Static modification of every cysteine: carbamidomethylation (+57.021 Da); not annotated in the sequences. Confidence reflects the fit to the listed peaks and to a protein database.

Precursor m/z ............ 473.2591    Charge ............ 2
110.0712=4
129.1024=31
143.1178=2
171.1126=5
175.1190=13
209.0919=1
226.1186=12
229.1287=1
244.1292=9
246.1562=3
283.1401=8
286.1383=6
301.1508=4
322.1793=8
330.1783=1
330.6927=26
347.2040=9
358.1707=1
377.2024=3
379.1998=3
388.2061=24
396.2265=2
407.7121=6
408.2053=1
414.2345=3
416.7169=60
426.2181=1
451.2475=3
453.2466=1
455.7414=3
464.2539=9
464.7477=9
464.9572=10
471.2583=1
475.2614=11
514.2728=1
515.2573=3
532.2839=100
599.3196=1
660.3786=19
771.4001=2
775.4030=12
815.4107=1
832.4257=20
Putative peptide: LGDKGQTAR
Estimated probability: 0.99
Error: -0.3 ppm
Bond coverage: 8 of 8
From protein: DNA replication licensing factor MCM7 (MCM7, P33993)
Neutral mass: 944.504 Da
Peak assignments: 143.1178 -> a2 | 171.1126 -> b2 | 175.1190 -> y1 | 229.1287 -> y2-NH3 | 244.1292 -> internal DK | 246.1562 -> y2 | 286.1383 -> b3 | 301.1508 -> internal GDK | 322.1793 -> y6-NH3++ | 330.1783 -> y3-NH3 | 330.6927 -> y6++ | 347.2040 -> y3 | 358.1707 -> internal GDKG | 377.2024 -> b8-H2O++ | 379.1998 -> y7-H2O++ | 388.2061 -> y7++ | 396.2265 -> b4-H2O | 407.7121 -> y8-H2O++ | 408.2053 -> y8-NH3++ | 414.2345 -> b4 | 416.7169 -> y8++ | 453.2466 -> b5-H2O | 464.2539 -> precursor-H2O++ | 464.7477 -> precursor-NH3++ | 471.2583 -> b5 | 475.2614 -> y4 | 514.2728 -> y5-H2O | 515.2573 -> y5-NH3 | 532.2839 -> y5 | 599.3196 -> b6 | 660.3786 -> y6 | 771.4001 -> b8 | 775.4030 -> y7 | 832.4257 -> y8

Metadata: Species sampled: Homo sapiens. The data were collected using HCD fragmentation.